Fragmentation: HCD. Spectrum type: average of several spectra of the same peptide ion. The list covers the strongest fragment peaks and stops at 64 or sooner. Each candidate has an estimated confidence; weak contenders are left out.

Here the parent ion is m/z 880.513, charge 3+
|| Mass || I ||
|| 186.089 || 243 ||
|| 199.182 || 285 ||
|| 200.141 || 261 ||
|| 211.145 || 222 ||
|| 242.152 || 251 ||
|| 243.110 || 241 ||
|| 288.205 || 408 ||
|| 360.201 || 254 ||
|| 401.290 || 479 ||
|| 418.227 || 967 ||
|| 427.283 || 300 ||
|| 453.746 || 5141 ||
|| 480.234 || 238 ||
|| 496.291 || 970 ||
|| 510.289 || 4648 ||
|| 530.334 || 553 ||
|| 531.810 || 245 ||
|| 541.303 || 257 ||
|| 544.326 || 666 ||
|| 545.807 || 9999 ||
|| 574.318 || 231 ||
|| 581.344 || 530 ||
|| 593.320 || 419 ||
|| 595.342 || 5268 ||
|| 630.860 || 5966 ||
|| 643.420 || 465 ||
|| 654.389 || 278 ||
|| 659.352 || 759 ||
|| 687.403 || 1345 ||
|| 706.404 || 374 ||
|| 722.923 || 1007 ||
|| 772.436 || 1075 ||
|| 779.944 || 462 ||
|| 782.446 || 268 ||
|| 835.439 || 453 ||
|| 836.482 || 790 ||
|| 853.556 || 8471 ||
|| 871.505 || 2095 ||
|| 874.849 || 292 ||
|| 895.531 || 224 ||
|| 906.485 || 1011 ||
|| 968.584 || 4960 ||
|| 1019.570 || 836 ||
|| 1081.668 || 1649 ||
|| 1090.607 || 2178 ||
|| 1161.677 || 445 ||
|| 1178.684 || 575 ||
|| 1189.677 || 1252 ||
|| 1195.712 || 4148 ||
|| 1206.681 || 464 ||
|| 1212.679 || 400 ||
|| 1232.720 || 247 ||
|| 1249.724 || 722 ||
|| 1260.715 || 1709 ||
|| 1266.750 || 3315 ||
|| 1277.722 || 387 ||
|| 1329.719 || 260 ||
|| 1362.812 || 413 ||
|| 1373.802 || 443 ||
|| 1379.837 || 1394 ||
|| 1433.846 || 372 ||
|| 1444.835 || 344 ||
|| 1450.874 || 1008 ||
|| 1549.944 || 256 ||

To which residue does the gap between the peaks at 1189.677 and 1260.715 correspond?
The observed gap, 71.038, agrees with the residue mass of alanine (A), 71.037.

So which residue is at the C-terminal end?
It is arginine (R).

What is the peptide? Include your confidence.
DRAHILEALAVALANIDPIIELIR, 99%

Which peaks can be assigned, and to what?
[(288.205, "y2"), (401.290, "y3"), (530.334, "y4"), (643.420, "y5"), (853.556, "y7"), (427.283, "y7^2+"), (968.584, "y8"), (1081.668, "y9"), (1195.712, "y10"), (1266.750, "y11"), (1379.837, "y12"), (1450.874, "y13"), (1549.944, "y14"), (480.234, "b4"), (593.320, "b5"), (706.404, "b6"), (418.227, "b7^2+"), (906.485, "b8"), (453.746, "b8^2+"), (1019.570, "b9"), (510.289, "b9^2+"), (1090.607, "b10"), (545.807, "b10^2+"), (1189.677, "b11"), (595.342, "b11^2+"), (1260.715, "b12"), (630.860, "b12^2+"), (1373.802, "b13"), (687.403, "b13^2+"), (1444.835, "b14"), (722.923, "b14^2+"), (779.944, "b15^2+"), (836.482, "b16^2+"), (1178.684, "y10-17"), (1249.724, "y11-17"), (1362.812, "y12-17"), (1433.846, "y13-17"), (1161.677, "a11"), (1232.720, "a12"), (874.849, "precursor-17^3+"), (186.089, "int AN"), (211.145, "int PI"), (242.152, "int AVA")]

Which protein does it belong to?
DNA gyrase subunit A (gyrA, P0AES4), residues 375 to 398.

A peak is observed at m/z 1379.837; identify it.
The signal at m/z 1379.837 is annotated y12: the last 12 residues (LANIDPIIELIR), charge 1+.

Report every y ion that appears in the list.
y2, y3, y4, y5, y7, y8, y9, y10, y11, y12, y13 and y14.

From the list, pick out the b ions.
b4, b5, b6, b7, b8, b9, b10, b11, b12, b13, b14, b15 and b16.